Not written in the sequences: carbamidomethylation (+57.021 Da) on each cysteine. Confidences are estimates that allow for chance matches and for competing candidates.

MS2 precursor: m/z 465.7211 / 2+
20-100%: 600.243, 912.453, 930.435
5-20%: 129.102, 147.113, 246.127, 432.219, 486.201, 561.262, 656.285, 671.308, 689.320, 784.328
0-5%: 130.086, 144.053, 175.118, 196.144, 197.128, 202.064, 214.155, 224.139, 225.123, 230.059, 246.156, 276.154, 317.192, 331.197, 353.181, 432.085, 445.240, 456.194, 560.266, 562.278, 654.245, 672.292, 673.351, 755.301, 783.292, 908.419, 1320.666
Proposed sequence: unidentified
Observed mass: 929.428 Da

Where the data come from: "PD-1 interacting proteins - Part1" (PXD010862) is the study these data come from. Biological source: Mus musculus. Sample conditions: material: CD4+ effector T cells; extract: Strep-Tactin affinity purification of PD-1 complexes. Protein digestion was performed with trypsin. Source instrument: Orbitrap Fusion Lumos. Charge deconvolution was applied to those fragments whose charge was readable.